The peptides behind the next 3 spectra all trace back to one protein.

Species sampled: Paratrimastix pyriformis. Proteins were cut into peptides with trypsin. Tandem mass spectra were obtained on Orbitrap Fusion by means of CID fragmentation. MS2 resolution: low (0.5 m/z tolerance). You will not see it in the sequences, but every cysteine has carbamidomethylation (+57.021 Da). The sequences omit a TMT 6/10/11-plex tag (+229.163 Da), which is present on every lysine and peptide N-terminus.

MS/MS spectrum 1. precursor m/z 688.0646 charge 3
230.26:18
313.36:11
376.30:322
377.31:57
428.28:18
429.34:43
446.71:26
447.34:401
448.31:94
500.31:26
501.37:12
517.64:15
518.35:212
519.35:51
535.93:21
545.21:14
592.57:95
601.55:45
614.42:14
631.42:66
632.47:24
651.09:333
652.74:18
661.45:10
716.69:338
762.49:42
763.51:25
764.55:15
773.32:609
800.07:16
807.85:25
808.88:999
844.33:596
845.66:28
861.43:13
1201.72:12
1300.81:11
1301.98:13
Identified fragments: 376.30 y1, 377.31 y1 M+1, 428.28 b2, 429.34 y2-H2O, 447.34 y2, 448.31 y2 M+1, 500.31 y3-H2O, 518.35 y3, 519.35 y3 M+1, 535.93 b8-H2O++, 592.57 b9-H2O++, 601.55 b9++, 631.42 y4, 632.47 y4 M+1, 651.09 b10++, 716.69 b11++, 762.49 y5, 763.51 y5 M+1, 773.32 b12++, 808.88 b13++, 844.33 b14++, 1201.72 b9, 1300.81 b10
ID: VVWSDQGSLVMLAAK
ID confidence: confident

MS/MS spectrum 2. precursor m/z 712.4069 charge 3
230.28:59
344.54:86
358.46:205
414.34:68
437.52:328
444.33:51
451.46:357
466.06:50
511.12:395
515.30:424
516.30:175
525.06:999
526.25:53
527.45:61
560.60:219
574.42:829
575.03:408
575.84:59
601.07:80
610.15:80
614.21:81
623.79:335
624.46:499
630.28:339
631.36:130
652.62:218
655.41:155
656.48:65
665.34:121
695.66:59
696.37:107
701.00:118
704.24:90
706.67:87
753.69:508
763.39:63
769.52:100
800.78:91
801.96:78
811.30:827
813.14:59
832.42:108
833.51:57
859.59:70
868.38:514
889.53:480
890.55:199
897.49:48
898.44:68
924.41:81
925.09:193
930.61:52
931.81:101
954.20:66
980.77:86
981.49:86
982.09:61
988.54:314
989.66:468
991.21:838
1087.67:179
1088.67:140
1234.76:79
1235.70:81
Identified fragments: 358.46 b2++, 451.46 b3++, 515.30 y4, 516.30 y4 M+1, 525.06 b4++, 574.42 b5++, 623.79 b6++, 630.28 y5, 631.36 y5 M+1, 652.62 b7++, 696.37 b8++, 706.67 parent-H2O+++, 753.69 b9++, 811.30 b10++, 832.42 y7, 833.51 y7 M+1, 868.38 b11++, 889.53 y8, 890.55 y8 M+1, 924.41 b12++, 981.49 b13++, 988.54 y9, 1087.67 y10, 1088.67 y10 M+1, 1234.76 y11
ID: KQWFVVGSDDNILR
ID confidence: confident

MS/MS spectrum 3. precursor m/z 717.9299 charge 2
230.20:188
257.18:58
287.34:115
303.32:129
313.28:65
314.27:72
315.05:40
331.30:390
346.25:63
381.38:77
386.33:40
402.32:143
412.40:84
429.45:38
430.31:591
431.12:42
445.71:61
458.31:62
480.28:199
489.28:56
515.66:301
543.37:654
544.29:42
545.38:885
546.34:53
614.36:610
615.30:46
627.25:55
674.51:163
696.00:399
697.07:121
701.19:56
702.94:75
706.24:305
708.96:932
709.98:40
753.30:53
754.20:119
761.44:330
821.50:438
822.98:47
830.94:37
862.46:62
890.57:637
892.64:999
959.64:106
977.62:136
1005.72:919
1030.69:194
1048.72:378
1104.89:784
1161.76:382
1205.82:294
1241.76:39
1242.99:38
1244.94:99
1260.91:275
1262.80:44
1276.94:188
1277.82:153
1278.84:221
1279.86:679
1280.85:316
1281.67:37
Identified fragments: 257.18 y2-NH3, 303.32 a1, 331.30 b1, 402.32 a2, 412.40 b2-H2O, 430.31 b2, 431.12 b2 M+1, 458.31 y4, 515.66 a3, 543.37 b3, 544.29 b3 M+1, 545.38 y5, 546.34 y5 M+1, 614.36 b4, 615.30 b4 M+1, 674.51 y6, 708.96 parent-H2O++, 761.44 b5, 821.50 y7, 890.57 b6, 892.64 y8, 959.64 b7-H2O, 977.62 b7, 1005.72 y9, 1030.69 b8-H2O, 1048.72 b8, 1104.89 y10, 1161.76 b9, 1260.91 b10
ID: TVIAFESAIVR
ID confidence: confident

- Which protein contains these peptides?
  Coatomer subunit beta' (PAPYR_10407, A0ABQ9YMM1).

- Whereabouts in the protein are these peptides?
  KQWFVVGSDDNILR (21-34), VVWSDQGSLVMLAAK (510-524), TVIAFESAIVR (770-780).

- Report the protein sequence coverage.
  40 of 837 residues (5%).